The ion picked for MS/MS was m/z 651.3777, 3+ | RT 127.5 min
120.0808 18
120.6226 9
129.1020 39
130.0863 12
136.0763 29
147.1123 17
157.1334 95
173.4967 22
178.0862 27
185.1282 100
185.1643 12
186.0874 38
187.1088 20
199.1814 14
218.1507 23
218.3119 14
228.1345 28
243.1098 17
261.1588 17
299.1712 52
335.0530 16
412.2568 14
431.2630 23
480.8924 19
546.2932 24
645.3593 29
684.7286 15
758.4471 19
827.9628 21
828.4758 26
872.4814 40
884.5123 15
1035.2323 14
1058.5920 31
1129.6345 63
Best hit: LALGQINIAK(+58.01)NLVDNVAK
Est. probability: 75%
Could also be: something unlisted 25%
Neutral mass: 1951.111 Da
Peak annotations:
y1-H2O 129.1020
y1-NH3 130.0863
y1 147.1123
a2 157.1334
b2 185.1282
int GQ 186.0874
y2 218.1507
int IN 228.1345
int LGQ 299.1712
int LGQI 412.2568
y4 431.2630
y5 546.2932
y6 645.3593
y7 758.4471
y15(2+) 827.9628
y8 872.4814
y16(2+) 884.5123
y9 1058.5920
y10 1129.6345

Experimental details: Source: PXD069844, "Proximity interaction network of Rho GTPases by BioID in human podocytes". The sample comes from Homo sapiens. The sample: material: immortalized podocytes, streptavidin pulldown. Protease used: trypsin. Instrument: Orbitrap Fusion.